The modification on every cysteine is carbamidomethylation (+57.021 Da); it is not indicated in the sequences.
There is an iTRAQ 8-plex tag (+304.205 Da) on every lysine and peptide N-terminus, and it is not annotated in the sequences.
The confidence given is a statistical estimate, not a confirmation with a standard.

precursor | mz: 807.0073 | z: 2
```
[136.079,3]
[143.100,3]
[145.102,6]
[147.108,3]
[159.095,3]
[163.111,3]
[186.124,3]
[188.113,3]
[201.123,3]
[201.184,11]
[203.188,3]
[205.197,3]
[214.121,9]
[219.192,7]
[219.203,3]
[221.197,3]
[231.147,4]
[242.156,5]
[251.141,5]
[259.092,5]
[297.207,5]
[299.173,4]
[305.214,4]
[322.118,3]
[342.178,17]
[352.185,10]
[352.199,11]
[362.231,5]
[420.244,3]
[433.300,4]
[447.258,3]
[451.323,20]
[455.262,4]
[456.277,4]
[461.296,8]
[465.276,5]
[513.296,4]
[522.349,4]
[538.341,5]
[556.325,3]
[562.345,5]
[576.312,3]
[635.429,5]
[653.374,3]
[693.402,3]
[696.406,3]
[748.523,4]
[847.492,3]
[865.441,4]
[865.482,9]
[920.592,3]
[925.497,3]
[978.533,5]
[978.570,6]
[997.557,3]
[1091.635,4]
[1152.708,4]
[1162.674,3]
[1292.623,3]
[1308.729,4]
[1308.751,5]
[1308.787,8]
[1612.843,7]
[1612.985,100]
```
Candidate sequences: {"GVTMTAILAK": "tentative, 60%", "GVTMTALLAK": "speculative, 35%"}
Interpreted peaks (top candidate):
451.323 → y1
522.349 → y2
635.429 → y3
748.523 → y4
920.592 → y6
1152.708 → y8
362.231 → b1
461.296 → b2
562.345 → b3
693.402 → b4
865.482 → b6
978.570 → b7
1091.635 → b8
1162.674 → b9
433.300 → a2
1612.985 → prec

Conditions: Sample from Arachis hypogaea. Experimental condition: run type: fraction series; material: shell; extract: high-pH reversed-phase peptide fraction; itraq channels: mixed treatment conditions. Proteins were cut into peptides with trypsin. Data acquired on TripleTOF 5600.